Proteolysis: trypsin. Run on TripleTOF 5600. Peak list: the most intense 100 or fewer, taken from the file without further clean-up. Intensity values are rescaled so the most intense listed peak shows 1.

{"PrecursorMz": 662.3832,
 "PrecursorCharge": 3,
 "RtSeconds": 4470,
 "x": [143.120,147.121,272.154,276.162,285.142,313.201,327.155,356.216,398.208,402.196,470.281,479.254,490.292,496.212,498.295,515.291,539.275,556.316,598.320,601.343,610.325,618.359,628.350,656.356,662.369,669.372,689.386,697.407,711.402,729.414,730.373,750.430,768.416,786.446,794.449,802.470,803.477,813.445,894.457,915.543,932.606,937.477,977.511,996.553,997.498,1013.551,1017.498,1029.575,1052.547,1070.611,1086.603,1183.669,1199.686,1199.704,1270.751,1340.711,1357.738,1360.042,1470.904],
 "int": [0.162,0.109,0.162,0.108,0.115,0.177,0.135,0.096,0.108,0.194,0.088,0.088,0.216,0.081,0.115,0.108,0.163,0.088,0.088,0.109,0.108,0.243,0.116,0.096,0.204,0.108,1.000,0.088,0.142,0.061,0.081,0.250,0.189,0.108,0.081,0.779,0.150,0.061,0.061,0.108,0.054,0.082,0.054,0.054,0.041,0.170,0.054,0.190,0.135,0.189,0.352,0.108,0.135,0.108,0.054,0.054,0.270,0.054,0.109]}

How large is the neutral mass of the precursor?
1984.128 Da, calculated as (m/z − 1.00728) × 3.

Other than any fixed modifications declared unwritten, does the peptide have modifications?
None.

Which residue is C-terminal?
K, lysine.

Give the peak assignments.
276.162 -> y2 +EK | 490.292 -> y4 +TI | 618.359 -> y5 +Q | 689.386 -> y6 +A | 802.470 -> y7 +L | 915.543 -> y8 +L | 1029.575 -> y9 +N | 1086.603 -> y10 +G | 1199.704 -> y11 +L | 1270.751 -> y12 +A | 402.196 -> b5 | 515.291 -> b6 +I | 786.446 -> b9 +LSA | 1183.669 -> b13 | 768.416 -> b9-H2O | 143.120 -> a2 | 803.477 -> y7 M+1

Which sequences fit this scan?
  AVSSGILSALGNLLAQTIEK 99%